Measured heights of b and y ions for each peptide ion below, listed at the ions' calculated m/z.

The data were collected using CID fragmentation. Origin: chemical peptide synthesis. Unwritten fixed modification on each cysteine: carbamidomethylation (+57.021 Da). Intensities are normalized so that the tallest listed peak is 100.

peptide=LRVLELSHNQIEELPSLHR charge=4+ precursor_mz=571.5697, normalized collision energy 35
175.119/1 <y1>
185.134/1 <b3++>
213.135/1 <y3++>
241.482/1 <y6+++>
256.651/1 <y4++>
270.192/1 <b2>
305.177/25 <y5++>
306.197/1 <b5++>
312.178/2 <y2>
327.510/1 <y8+++>
361.719/7 <y6++>
362.739/1 <b6++>
365.205/1 <y9+++>
369.261/1 <b3>
397.560/1 <b10+++>
406.255/1 <b7++>
425.262/4 <y3>
426.240/3 <y7++>
435.254/1 <b11+++>
474.785/1 <b8++>
478.268/4 <b12+++>
482.345/1 <b4>
490.762/1 <y8++>
491.592/2 <y12+++>
512.294/10 <y4>
520.602/1 <y13+++>
521.283/4 <b13+++>
531.806/2 <b9++>
547.304/2 <y9++>
558.297/4 <y14+++>
558.977/5 <b14+++>
591.328/4 <b15+++>
595.836/7 <b10++>
601.311/1 <y15+++>
609.347/46 <y5>
611.333/3 <y10++>
611.388/3 <b5>
652.378/16 <b11++>
668.354/3 <y11++>
672.029/1 <y17+++>
703.720/3 <b18+++>
716.899/18 <b12++>
722.431/2 <y6>
724.472/2 <b6>
736.884/1 <y12++>
781.420/100 <b13++>
811.504/1 <b7>
836.942/1 <y14++>
837.962/41 <b14++>
851.473/1 <y7>
886.489/1 <b15++>
901.463/1 <y15++>
948.562/1 <b8>
980.516/1 <y8>
986.547/1 <b17++>
1062.605/1 <b9>
1190.664/1 <b10>
1303.748/1 <b11>

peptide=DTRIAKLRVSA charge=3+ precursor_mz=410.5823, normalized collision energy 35
177.087/1 <y2>
187.095/1 <b3++>
216.632/1 <y4++>
217.082/1 <b2>
243.637/1 <b4++>
273.174/2 <y5++>
276.155/1 <y3>
279.156/1 <b5++>
337.221/3 <y6++>
343.203/1 <b6++>
372.740/100 <y7++>
399.745/3 <b7++>
429.282/1 <y8++>
432.257/6 <y4>
477.796/3 <b8++>
486.267/3 <b4>
507.333/3 <y9++>
527.330/2 <b9++>
545.341/20 <y5>
557.304/11 <b5>
570.846/3 <b10++>
673.436/3 <y6>
685.399/2 <b6>
744.473/1 <y7>
857.557/1 <y8>
954.584/1 <b8>

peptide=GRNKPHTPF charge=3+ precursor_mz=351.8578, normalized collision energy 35
164.590/1 <b3++>
166.086/9 <y1>
214.130/2 <b2>
228.638/1 <b4++>
263.139/30 <y2>
299.653/2 <y5++>
328.173/4 <b3>
345.693/100 <b6++>
364.187/5 <y3>
396.217/52 <b7++>
420.722/2 <y7++>
444.744/15 <b8++>
456.268/2 <b4>
498.772/1 <y8++>
598.298/1 <y5>
690.379/1 <b6>
726.393/1 <y6>

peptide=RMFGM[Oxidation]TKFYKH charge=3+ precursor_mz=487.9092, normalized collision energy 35
156.077/25 <y1>
218.112/1 <b3++>
224.121/1 <y3++>
284.172/1 <y2>
288.149/2 <b2>
297.655/3 <y4++>
320.141/1 <b5++>
361.703/2 <y5++>
370.665/1 <b6++>
412.227/2 <y6++>
434.712/1 <b7++>
435.217/1 <b3>
447.235/4 <y3>
492.239/1 <b4>
508.246/8 <b8++>
514.255/1 <y8++>
589.778/9 <b9++>
594.303/9 <y4>
639.274/6 <b5>
653.310/2 <y10++>
653.825/100 <b10++>
722.398/3 <y5>
740.322/7 <b6>
823.446/1 <y6>
868.417/3 <b7>
1015.485/4 <b8>
1178.549/2 <b9>

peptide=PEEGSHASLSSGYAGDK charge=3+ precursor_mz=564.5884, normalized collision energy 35
227.103/19 <b2>
262.140/2 <y2>
277.134/1 <y5++>
319.132/64 <b6++>
319.161/64 <y3>
349.161/2 <y7++>
354.651/39 <b7++>
356.145/9 <b3>
390.198/12 <y4>
392.677/3 <y8++>
398.167/53 <b8++>
413.167/2 <b4>
449.219/1 <y9++>
454.709/21 <b9++>
492.735/1 <y10++>
498.225/18 <b10++>
500.199/6 <b5>
528.254/5 <y11++>
541.741/6 <b11++>
570.252/1 <b12++>
596.783/4 <y12++>
610.283/35 <y6>
637.258/20 <b6>
640.299/3 <y13++>
651.784/5 <b13++>
668.810/17 <y14++>
687.302/3 <b14++>
697.315/50 <y7>
708.295/6 <b7>
733.331/77 <y15++>
773.326/12 <b16++>
784.347/100 <y8>
795.327/8 <b8>
797.853/46 <y16++>
897.431/29 <y9>
908.411/6 <b9>
984.463/47 <y10>
995.443/2 <b10>
1055.500/14 <y11>
1082.475/1 <b11>
1139.496/1 <b12>
1192.559/1 <y12>
1279.591/1 <y13>
1302.560/1 <b13>
1336.613/1 <y14>
1430.618/1 <b15>

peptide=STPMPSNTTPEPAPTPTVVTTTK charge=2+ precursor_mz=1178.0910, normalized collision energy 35
349.208/1 <y3>
417.180/1 <b4>
450.256/4 <y4>
514.233/1 <b5>
549.324/4 <y5>
558.319/1 <y11++>
601.265/1 <b6>
606.845/1 <y12++>
648.393/2 <y6>
671.367/1 <y13++>
715.308/1 <b7>
719.893/1 <y14++>
749.440/1 <y7>
770.417/1 <y15++>
816.356/2 <b8>
820.941/1 <y16++>
846.493/15 <y8>
877.962/1 <y17++>
917.403/9 <b9>
921.478/1 <y18++>
947.541/2 <y9>
1014.456/1 <b10>
1035.525/1 <y20++>
1044.594/26 <y10>
1115.631/2 <y11>
1134.575/1 <y22++>
1143.499/12 <b11>
1212.683/41 <y12>
1240.551/1 <b12>
1311.589/8 <b13>
1341.726/2 <y13>
1408.641/1 <b14>
1438.779/100 <y14>
1509.689/5 <b15>
1539.826/20 <y15>
1606.742/1 <b16>
1640.874/8 <y16>
1707.789/1 <b17>
1754.917/3 <y17>
1806.858/4 <b18>
1841.949/1 <y18>
1905.926/6 <b19>
1939.002/10 <y19>

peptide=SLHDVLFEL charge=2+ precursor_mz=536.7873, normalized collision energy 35
201.123/1 <b2>
227.108/1 <b4++>
261.145/15 <y2>
333.184/1 <b6++>
338.182/1 <b3>
406.719/7 <b7++>
408.213/21 <y3>
436.729/1 <y7++>
453.209/3 <b4>
471.240/100 <b8++>
493.271/4 <y8++>
521.297/9 <y4>
552.278/10 <b5>
620.365/1 <y5>
665.362/31 <b6>
735.392/1 <y6>
812.430/63 <b7>
872.451/1 <y7>
941.473/36 <b8>
985.535/1 <y8>

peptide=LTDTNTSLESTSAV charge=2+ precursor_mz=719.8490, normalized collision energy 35
215.139/1 <b2>
276.155/9 <y3>
330.166/7 <b3>
377.203/15 <y4>
431.214/11 <b4>
464.235/60 <y5>
545.257/30 <b5>
593.278/100 <y6>
646.304/35 <b6>
706.362/42 <y7>
733.336/13 <b7>
793.394/40 <y8>
846.420/37 <b8>
894.441/32 <y9>
975.463/64 <b9>
1008.484/5 <y10>
1062.495/7 <b10>
1109.532/4 <y11>
1163.543/13 <b11>
1224.559/10 <y12>
1250.575/9 <b12>
1321.612/6 <b13>
1325.607/1 <y13>

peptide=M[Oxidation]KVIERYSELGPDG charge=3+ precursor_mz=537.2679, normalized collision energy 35
188.107/1 <b3++>
191.066/1 <y2>
276.138/1 <b2>
288.119/17 <y3>
309.170/1 <b5++>
345.140/23 <y4>
375.206/1 <b3>
387.221/3 <b6++>
458.225/9 <y5>
468.752/2 <b7++>
488.290/1 <b4>
497.235/4 <y9++>
512.268/81 <b8++>
576.790/22 <b9++>
587.267/2 <y6>
617.333/1 <b5>
618.299/1 <y11++>
633.332/75 <b10++>
661.842/100 <b11++>
667.833/1 <y12++>
710.369/5 <b12++>
767.882/41 <b13++>
773.434/1 <b6>
837.362/1 <y8>
993.464/1 <y9>

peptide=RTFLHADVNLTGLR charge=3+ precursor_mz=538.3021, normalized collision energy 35
173.116/1 <y3++>
175.119/2 <y1>
203.116/1 <b3++>
258.156/1 <b2>
259.658/1 <b4++>
280.182/1 <y5++>
288.203/1 <y2>
328.187/40 <b5++>
337.203/1 <y6++>
345.224/9 <y3>
363.706/20 <b6++>
386.737/1 <y7++>
405.224/3 <b3>
421.219/100 <b7++>
444.251/1 <y8++>
446.272/32 <y4>
470.754/25 <b8++>
479.769/1 <y9++>
518.309/49 <b4>
527.775/30 <b9++>
548.299/4 <y10++>
559.356/19 <y5>
584.317/23 <b10++>
604.841/1 <y11++>
634.841/5 <b11++>
655.367/16 <b5>
663.352/4 <b12++>
673.399/50 <y6>
678.375/1 <y12++>
719.894/3 <b13++>
726.405/2 <b6>
728.899/1 <y13++>
772.468/19 <y7>
841.432/4 <b7>
887.495/27 <y8>
940.500/2 <b8>
958.532/22 <y9>
1054.543/1 <b9>
1095.591/1 <y10>
1167.627/1 <b10>
1208.675/1 <y11>
1325.696/1 <b12>